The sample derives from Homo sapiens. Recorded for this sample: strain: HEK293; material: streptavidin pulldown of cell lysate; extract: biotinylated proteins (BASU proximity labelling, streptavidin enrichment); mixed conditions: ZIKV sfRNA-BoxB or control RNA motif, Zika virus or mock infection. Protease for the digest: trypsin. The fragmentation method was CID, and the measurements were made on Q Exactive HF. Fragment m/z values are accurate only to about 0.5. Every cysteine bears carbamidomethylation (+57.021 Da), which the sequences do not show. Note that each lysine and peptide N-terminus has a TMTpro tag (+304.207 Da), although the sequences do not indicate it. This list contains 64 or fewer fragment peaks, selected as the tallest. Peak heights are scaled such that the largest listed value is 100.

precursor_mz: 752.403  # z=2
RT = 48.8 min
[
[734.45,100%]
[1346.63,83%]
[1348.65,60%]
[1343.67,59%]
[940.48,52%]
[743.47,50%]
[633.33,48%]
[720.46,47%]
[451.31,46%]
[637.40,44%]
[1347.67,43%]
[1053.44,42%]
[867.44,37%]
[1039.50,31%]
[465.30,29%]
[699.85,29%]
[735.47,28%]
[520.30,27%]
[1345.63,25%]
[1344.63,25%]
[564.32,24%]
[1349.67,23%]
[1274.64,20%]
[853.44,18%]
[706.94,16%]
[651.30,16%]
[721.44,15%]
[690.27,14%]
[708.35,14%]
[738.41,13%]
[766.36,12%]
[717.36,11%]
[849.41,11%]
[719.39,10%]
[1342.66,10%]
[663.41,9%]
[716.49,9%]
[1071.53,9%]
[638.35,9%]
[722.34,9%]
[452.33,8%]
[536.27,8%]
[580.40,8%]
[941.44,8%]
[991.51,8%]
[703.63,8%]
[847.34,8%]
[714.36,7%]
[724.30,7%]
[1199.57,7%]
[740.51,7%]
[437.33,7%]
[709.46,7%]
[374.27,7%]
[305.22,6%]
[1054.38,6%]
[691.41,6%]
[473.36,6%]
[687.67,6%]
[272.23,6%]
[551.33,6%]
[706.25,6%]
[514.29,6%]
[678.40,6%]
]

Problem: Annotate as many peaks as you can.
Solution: {"940.48": "y6", "743.47": "precursor-H2O++", "633.33": "b3-H2O", "451.31": "y1", "637.40": "y3", "1053.44": "b7", "867.44": "b5", "1039.50": "y7", "465.30": "b1", "520.30": "y7++", "564.32": "b2", "853.44": "y5", "651.30": "b3", "738.41": "b4", "766.36": "y4", "849.41": "b5-H2O", "638.35": "y3 isotope", "452.33": "y1 isotope", "536.27": "a2", "580.40": "y2", "941.44": "y6 isotope", "437.33": "a1", "1054.38": "b7 isotope"}

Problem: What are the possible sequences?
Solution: CVSSEGEK (99%)

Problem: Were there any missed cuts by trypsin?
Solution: It has none.

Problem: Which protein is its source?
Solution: E3 ubiquitin-protein ligase listerin (LTN1, O94822), residues 555 to 562.